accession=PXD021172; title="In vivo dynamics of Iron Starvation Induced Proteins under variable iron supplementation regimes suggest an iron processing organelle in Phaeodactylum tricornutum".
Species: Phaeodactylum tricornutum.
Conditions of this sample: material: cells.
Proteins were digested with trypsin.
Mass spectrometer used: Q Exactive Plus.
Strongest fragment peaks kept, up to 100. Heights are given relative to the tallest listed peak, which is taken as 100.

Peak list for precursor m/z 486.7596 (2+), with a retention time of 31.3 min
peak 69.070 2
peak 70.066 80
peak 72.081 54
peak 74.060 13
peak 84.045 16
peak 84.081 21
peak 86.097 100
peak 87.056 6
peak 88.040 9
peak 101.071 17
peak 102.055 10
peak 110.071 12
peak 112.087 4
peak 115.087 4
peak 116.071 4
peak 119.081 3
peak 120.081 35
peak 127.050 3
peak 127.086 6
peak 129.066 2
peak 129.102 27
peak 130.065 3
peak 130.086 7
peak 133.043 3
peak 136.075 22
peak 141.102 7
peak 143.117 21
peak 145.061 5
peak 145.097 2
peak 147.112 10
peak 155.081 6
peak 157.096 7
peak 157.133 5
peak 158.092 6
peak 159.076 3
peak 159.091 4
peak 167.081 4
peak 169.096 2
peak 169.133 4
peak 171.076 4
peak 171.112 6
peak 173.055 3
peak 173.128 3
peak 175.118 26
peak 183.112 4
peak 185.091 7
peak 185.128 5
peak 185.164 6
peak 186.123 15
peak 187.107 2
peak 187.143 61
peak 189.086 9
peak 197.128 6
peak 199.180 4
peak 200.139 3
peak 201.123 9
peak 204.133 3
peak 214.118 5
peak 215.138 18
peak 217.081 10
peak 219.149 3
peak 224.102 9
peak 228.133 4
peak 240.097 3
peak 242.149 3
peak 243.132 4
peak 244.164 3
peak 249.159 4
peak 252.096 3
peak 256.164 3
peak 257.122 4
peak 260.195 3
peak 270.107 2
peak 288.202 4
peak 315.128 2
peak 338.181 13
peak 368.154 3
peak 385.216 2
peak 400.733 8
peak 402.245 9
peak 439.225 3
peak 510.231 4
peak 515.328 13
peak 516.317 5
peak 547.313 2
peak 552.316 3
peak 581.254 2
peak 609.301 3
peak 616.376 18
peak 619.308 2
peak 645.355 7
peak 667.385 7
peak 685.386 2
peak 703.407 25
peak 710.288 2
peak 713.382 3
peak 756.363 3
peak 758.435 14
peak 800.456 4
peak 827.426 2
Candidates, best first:
#1 DGPSTLNLR | 0.99
Modified residues: none | Precursor error: +1.1 ppm | Intensity explained: 35% | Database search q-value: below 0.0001 | Observed mass: 971.505 Da
Matched peaks:
y1	175.118
y2	288.202
y3	402.245
y4	515.328
y5	616.376
y6	703.407
y7	800.456
y7 2+	400.733
b2	173.055
b3	270.107
y1-NH3	158.092
y3-NH3	385.216
b3-H2O	252.096
a1	88.040
a2	145.061
imm P	70.066
imm T	74.060
imm L/I	86.097
imm N	87.056
imm R-NH3	112.087